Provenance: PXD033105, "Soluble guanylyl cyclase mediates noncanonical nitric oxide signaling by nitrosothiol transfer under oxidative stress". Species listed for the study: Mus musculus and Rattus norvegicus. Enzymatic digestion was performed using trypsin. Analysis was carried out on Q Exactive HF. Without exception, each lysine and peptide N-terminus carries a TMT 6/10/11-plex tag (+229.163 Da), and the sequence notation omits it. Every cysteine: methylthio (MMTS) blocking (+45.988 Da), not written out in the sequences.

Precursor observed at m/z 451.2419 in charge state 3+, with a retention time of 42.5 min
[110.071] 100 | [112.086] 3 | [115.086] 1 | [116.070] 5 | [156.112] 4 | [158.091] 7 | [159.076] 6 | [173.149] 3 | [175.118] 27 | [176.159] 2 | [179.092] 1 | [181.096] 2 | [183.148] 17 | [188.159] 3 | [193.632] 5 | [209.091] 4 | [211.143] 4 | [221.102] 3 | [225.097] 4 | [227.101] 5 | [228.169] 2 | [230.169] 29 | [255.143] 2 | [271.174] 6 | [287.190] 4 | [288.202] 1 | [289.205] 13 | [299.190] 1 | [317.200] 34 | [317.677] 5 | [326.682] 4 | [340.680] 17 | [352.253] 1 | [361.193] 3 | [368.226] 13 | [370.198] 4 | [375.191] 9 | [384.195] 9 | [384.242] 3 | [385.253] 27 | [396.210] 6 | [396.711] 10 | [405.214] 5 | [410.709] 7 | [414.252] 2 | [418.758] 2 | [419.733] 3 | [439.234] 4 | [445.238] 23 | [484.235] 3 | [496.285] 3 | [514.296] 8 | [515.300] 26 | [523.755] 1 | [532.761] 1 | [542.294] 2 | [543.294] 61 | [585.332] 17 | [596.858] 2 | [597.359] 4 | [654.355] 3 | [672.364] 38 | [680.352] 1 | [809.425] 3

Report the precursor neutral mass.
By the relation M = (m/z − 1.00728) × 3, M is 1350.704 Da.

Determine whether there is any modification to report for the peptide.
None to report.

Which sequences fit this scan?
* SPEHSAEPIR (confidence 99%)

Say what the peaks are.
110.071 immonium H
112.086 immonium R-NH3
158.091 y1-NH3
159.076 internal SA
175.118 y1
183.148 internal PI-CO
209.091 internal PE-H2O
211.143 internal PI
225.097 internal HS
227.101 internal PE
230.169 whole tag
271.174 y2-NH3
288.202 y2
289.205 a1
317.200 b1
340.680 b4^2
368.226 y3-NH3
375.191 b5-H2O^2
384.195 b5^2
385.253 y3
396.210 y7-H2O^2
405.214 y7^2
410.709 b6-H2O^2
414.252 b2
445.238 precursor-H2O^3
484.235 b7^2
496.285 y4-H2O
514.296 y4
515.300 a3
523.755 b8-H2O^2
532.761 b8^2
543.294 b3
585.332 y5
654.355 y6-H2O
672.364 y6
680.352 b4
809.425 y7

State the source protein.
Kinase D-interacting substrate of 220 kDa (Kidins220, Q9EQG6, Rattus norvegicus), residues 1547 to 1556.